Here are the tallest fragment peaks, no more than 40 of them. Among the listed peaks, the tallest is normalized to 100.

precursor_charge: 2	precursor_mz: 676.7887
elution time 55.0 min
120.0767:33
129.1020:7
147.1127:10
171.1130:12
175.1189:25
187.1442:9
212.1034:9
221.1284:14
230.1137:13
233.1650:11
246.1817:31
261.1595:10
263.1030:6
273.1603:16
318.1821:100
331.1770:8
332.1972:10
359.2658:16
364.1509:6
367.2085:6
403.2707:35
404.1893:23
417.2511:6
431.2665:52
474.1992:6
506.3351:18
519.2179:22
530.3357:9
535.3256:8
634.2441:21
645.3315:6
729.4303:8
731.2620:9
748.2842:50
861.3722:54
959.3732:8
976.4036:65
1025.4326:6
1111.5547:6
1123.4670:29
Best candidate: AGTFDLNDDNDR (99%)
PTMs: none
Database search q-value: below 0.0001
Measured neutral mass: 1351.563 Da
Annotation: [(175.1189, "y1"), (212.1034, "b3-H2O"), (230.1137, "b3"), (263.1030, "internal-FD"), (364.1509, "internal-TFD"), (404.1893, "y3"), (474.1992, "b5-H2O"), (519.2179, "y4"), (634.2441, "y5"), (731.2620, "y6-NH3"), (748.2842, "y6"), (861.3722, "y7"), (959.3732, "y8-NH3"), (976.4036, "y8"), (1123.4670, "y9")]

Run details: Sample details: organism: Cuerna striata; material: spermatostyles (pooled from several males); extract: SDS-PAGE gel slice, in-gel tryptic digest; fraction: gel slice 2. Proteolysis was carried out with trypsin. For these measurements the instrument was Orbitrap Fusion Lumos.